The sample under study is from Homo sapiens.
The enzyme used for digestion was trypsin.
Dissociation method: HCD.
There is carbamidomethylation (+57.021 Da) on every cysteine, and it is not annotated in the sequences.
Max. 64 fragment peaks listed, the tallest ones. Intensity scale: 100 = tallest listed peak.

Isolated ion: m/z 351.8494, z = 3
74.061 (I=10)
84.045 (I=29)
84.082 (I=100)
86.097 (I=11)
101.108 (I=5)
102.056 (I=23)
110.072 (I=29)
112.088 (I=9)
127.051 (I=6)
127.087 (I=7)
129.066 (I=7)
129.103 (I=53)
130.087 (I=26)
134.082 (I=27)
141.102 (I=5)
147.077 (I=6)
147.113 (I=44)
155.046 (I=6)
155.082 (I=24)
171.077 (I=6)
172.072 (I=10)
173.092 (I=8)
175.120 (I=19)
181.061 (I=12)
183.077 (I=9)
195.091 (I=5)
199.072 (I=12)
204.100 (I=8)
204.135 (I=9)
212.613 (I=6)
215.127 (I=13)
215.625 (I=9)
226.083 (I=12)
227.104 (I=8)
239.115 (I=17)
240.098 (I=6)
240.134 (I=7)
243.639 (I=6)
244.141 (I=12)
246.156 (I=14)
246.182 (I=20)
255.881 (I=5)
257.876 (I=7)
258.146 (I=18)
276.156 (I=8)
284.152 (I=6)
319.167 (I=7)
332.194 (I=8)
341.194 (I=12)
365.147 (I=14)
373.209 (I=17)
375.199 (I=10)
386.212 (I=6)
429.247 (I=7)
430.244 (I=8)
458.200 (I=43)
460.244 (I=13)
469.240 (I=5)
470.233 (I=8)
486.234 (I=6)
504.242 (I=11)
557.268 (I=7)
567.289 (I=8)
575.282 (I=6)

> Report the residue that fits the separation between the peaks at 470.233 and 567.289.
The distance between the peaks is 97.056, which fits the residue mass of proline (P), 97.053.

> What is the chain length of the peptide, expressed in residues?
The peptide is 9 residues long.

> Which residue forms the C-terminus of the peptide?
Lysine, K.

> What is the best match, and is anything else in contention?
{"KEQTPEHGK": "99%"}

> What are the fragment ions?
147.113 = y1, 74.061 = y1^2+, 204.135 = y2, 341.194 = y3, 470.233 = y4, 567.289 = y5, 284.152 = y5^2+, 258.146 = b2, 129.103 = y1-18, 130.087 = y1-17, 240.134 = b2-18, 469.240 = b4-18, 101.108 = a1, 84.045 = Imm-E-18, 84.082 = Imm-K-17, 102.056 = Imm-E, 110.072 = Imm-H

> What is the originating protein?
Ribosomal L1 domain-containing protein 1 (RSL1D1, O76021), residues 337 to 345.

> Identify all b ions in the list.
b2.

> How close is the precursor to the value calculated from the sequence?
With a calculated m/z of 351.8490, the error comes to +1.2 ppm.

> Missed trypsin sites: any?
1; cleavage was missed after K1.